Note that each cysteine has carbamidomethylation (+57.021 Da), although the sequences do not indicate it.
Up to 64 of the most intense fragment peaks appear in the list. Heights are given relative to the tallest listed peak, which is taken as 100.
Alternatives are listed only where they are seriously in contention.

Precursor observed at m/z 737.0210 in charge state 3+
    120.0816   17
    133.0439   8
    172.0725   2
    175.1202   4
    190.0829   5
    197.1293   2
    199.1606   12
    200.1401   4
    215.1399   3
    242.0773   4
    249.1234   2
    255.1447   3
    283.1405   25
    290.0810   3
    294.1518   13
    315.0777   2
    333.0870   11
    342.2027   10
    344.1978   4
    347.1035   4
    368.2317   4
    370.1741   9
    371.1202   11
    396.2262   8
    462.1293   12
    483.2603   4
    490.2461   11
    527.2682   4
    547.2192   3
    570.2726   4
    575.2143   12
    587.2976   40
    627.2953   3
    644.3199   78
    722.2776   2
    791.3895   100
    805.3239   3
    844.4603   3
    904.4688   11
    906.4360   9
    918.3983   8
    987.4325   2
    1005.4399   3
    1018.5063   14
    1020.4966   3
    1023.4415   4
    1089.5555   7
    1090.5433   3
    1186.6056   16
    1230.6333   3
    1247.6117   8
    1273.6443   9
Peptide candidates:
  DGCEIFTLSPANIFGPPSMR, 99%
Mods: only the fixed ones
Chemical formula: C97H149N25O30S2
Explained intensity: 83%
Cleavages seen: 14 of 19
Protein: Methionine aminopeptidase (map, Q57CL4)
Organism: Brucella abortus
Order not fixed by the main ion series: D1-C3, T7-L8, P17-M19
Explained peaks: 175.1202 y1, 490.2461 y4, 587.2976 y5, 294.1518 y5++, 644.3199 y6, 791.3895 y7, 904.4688 y8, 1018.5063 y9, 1089.5555 y10, 1186.6056 y11, 1273.6443 y12, 333.0870 b3, 462.1293 b4, 575.2143 b5, 722.2776 b6, 1023.4415 b9, 570.2726 y5-NH3, 627.2953 y6-NH3, 315.0777 b3-H2O, 805.3239 b7-H2O, 918.3983 b8-H2O, 1005.4399 b9-H2O, 547.2192 a5, 197.1293 internal TL-H2O, 215.1399 internal TL, 249.1234 internal FT, 283.1405 internal PAN, 290.0810 internal CE, 347.1035 internal GCE, 370.1741 internal SPAN, 396.2262 internal PANI, 120.0816 imm F, 133.0439 imm C(cam)

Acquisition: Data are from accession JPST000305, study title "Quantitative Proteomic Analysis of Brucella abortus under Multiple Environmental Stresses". This sample is of Brucella abortus origin. Experimental condition: strain: 104-M; material: cells. The peptides come from proteins digested with trypsin. Instrument | Q Exactive.